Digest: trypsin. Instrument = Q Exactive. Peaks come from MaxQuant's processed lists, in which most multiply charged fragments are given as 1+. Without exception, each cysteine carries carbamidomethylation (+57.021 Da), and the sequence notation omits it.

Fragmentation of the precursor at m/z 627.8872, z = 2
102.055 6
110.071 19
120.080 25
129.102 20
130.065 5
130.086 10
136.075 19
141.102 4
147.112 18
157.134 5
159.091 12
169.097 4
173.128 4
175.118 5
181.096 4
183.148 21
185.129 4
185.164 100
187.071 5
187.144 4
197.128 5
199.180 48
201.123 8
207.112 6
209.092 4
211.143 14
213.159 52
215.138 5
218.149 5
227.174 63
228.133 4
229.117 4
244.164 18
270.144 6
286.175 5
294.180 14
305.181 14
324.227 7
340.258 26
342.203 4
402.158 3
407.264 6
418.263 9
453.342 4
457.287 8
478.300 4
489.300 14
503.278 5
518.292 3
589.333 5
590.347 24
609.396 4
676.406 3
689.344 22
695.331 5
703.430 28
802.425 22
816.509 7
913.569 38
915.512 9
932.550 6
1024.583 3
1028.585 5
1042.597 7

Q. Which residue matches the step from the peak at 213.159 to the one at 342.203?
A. Measured gap 129.044 versus residue mass 129.043: a match to glutamate (E).

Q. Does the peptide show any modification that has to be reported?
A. No reportable modification.

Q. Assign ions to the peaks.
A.
185.164 → a2+
227.174 → internal IL
213.159 → b2+
199.180 → internal IL-CO
913.569 → y9+
703.430 → y7+
590.347 → y6+
183.148 → internal PI-CO
129.102 → y1-H2O+
147.112 → y1+
305.181 → y3+
211.143 → internal PI
489.300 → y5+
130.086 → y1-NH3+
418.263 → y4+
457.287 → y9++
201.123 → y2-NH3+
1042.597 → y10+
816.509 → y8+
324.227 → internal PIL
102.055 → E immonium
157.134 → internal AI-CO
215.138 → internal LT
218.149 → y2+
286.175 → internal LTA
197.128 → internal LT-H2O
229.117 → internal VE
609.396 → internal PILTAI
342.203 → b3+
187.144 → internal LT-CO
185.129 → internal AI

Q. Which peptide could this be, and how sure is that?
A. LVEPILTAISAK
Chance of being right: 99%
Not ruled out: none found

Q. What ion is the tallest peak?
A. Assignment for m/z 185.164: a2+, i.e. the first 2 residues (LV), charge 1+, minus CO.